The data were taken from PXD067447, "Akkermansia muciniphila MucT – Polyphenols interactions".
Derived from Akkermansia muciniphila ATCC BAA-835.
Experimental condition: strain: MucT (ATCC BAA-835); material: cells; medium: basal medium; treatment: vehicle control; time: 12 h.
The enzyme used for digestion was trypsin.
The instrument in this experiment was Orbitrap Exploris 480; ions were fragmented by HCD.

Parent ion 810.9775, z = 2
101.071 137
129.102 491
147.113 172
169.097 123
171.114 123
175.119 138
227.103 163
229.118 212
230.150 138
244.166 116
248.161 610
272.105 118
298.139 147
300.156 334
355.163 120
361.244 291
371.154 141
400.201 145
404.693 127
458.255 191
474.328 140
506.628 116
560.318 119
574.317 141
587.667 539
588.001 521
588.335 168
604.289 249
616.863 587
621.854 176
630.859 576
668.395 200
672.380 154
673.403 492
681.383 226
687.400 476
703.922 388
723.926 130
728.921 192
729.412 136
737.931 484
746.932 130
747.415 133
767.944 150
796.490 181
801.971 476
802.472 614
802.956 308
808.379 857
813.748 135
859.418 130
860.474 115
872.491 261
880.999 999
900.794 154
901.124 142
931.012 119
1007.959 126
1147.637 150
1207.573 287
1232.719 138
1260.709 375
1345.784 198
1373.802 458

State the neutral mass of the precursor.
By the relation M = (m/z − 1.00728) × 2, M is 1619.940 Da.

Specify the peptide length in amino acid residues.
It has 14 residues.

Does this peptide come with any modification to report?
Negative.

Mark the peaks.
147.113 = y1 +K; 248.161 = y2 +T; 361.244 = y3 +I; 474.328 = y4 +L; 458.255 = b4; 668.395 = b6 +PI; 796.490 = b7 +K; 1147.637 = b10 +STY; 574.317 = b10++; 1260.709 = b11 +L; 630.859 = b11++; 1373.802 = b12 +I; 687.400 = b12++; 737.931 = b13++ +T; 129.102 = y1-H2O; 230.150 = y2-H2O; 621.854 = b11-H2O++; 728.921 = b13-H2O++; 729.412 = b13-NH3++; 1232.719 = a11; 801.971 = p-H2O++; 802.472 = p-NH3++

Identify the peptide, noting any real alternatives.
FGPRPIKSTYLITK
Assignment confidence: very high

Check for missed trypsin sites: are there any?
1 found, after K7.

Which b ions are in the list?
b4, b6, b7, b10, b11, b12 and b13.

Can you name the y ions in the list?
y1, y2, y3 and y4.

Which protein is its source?
Pyruvate flavodoxin/ferredoxin oxidoreductase domain protein (Amuc_0799, B2UQ98), residues 483 to 496.